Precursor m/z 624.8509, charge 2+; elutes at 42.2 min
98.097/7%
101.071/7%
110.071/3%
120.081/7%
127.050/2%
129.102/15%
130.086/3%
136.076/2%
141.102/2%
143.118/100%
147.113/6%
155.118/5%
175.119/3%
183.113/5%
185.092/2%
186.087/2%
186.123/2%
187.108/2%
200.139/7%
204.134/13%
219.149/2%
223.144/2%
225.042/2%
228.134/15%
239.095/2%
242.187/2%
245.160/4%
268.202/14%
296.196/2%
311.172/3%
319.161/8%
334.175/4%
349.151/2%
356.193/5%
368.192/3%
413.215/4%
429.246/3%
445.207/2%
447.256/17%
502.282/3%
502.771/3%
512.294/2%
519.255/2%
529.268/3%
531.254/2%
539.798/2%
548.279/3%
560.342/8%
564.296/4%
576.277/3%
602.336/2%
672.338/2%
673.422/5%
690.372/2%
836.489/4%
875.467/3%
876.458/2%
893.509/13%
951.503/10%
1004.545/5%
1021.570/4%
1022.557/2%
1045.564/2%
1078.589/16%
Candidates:
* (cam)-IGQGYLIKDGK - highly likely
PTMs: carbamidomethylation on the N-terminus
Formula: C56H93N15O17
Monoisotopic mass: 1247.6874 Da
Explained intensity: 74%
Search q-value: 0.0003
Observed mass: 1247.687 Da
Ion assignments:
101.071 → immonium Q
129.102 → y1-H2O
130.086 → y1-NH3
136.076 → immonium Y
143.118 → a1
147.113 → y1
186.087 → GQ internal
186.123 → y2-H2O
187.108 → y2-NH3
200.139 → a2
204.134 → y2
228.134 → b2
242.187 → IK internal
319.161 → y3
334.175 → GYL internal
349.151 → QGY internal
356.193 → b3
413.215 → b4
429.246 → y4-H2O
447.256 → y4
502.282 → y9-H2O++
502.771 → y9-NH3++
539.798 → y10++
548.279 → a5
560.342 → y5
576.277 → b5
672.338 → b6-NH3
673.422 → y6
836.489 → y7
893.509 → y8
1004.545 → y9-NH3
1021.570 → y9
1045.564 → b9
1078.589 → y10

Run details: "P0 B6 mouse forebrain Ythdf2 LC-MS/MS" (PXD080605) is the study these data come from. Source species: Mus musculus. Recorded for this sample: strain: C57BL/6; material: forebrain; time: postnatal day 0; genotype: Mettl14 conditional knockout (Nestin-Cre); treatment: Ythdf2 antibody pull-down; extract: co-immunoprecipitation, in-gel digest. Digested with trypsin. Which instrument and fragmentation? Q Exactive Plus and HCD.